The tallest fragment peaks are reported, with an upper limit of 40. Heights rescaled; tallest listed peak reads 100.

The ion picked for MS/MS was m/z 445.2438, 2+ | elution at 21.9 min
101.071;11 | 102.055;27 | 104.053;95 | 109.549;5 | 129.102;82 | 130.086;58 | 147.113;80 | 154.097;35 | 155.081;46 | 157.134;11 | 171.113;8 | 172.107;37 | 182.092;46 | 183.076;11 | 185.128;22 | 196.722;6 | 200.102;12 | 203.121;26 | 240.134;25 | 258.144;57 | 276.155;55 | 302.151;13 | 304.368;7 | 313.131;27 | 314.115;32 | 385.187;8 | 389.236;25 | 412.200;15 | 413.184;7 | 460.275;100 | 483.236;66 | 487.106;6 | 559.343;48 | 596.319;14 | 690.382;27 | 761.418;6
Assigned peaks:
101.071 → a1
102.055 → E immonium
104.053 → M immonium
129.102 → y1-H2O
130.086 → y1-NH3
147.113 → y1
157.134 → internal AL-CO
171.113 → internal VA
172.107 → a2
182.092 → b2-H2O
183.076 → b2-NH3
185.128 → internal AL
200.102 → b2
258.144 → y2-H2O
276.155 → y2
302.151 → internal AMV
313.131 → b3-H2O
314.115 → b3-NH3
389.236 → y3
412.200 → b4-H2O
413.184 → b4-NH3
460.275 → y4
483.236 → b5-H2O
559.343 → y5
596.319 → b6-H2O
690.382 → y6
761.418 → y7
First choice: QAMVALEK
Certainty: 0.99
Mods: none; Share of listed intensity explained: 86%; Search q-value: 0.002; Protein: Cilia- and flagella-associated protein 206 (PCOR1329_LOCUS70294, A0ABN9WWD7); Protein positions: 138-145; Order not fixed by the main ion series: none

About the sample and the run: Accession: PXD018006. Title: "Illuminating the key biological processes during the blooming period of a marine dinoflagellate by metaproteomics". Taxon: Prorocentrum donghaiense. Recorded for this sample: material: cells (field phytoplankton); setting: coastal sea, dinoflagellate bloom area; extract: tryptic peptides, high-pH reversed-phase fraction. The digest was prepared with trypsin. Setup: Q Exactive HF, HCD.